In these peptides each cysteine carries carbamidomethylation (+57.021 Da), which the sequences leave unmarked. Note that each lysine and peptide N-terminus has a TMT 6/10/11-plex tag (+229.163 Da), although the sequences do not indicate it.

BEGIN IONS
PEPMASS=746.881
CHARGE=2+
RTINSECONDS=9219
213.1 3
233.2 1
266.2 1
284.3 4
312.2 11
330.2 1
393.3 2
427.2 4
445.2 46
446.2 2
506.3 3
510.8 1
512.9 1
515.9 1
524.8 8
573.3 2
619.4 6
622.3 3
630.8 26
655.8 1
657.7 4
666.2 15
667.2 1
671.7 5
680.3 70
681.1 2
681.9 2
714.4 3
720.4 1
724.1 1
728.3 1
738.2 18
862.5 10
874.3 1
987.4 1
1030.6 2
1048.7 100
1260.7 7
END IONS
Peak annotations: 233.2 y2 +VD; 445.2 y4 +PD; 393.3 b1 +Y; 506.3 b2 +I; 619.4 b3 +L; 862.5 b5 +EN; 1048.7 b6 +W; 1260.7 b8 +PD; 427.2 y4-H2O; 1030.6 b6-H2O; 738.2 precursor-H2O++; 446.2 y4 isotope
Peptide candidates: {"YILENWPDVD": "99%"}
Chemical formula: C67[13C]4H102N13[15N]O21
Theoretical neutral mass: 1491.7449 Da
Bond coverage: 6 of 9
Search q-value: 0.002
From protein: Histone H1/5 (PAPYR_8707, A0ABQ8UA44)
Residues: 80-89
Organism: Paratrimastix pyriformis
Neutral mass: 1491.747 Da
Specificity: one end was not made by the enzyme

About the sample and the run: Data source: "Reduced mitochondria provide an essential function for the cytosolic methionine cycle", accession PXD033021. This one is from Paratrimastix pyriformis. Sample conditions: material: cells; tmt channels: differential centrifugation subcellular fractions (LOPIT). Protease for the digest: trypsin. The fragmentation method was CID, and the measurements were made on Orbitrap Fusion. The fragment scans are low resolution (about ±0.5 m/z).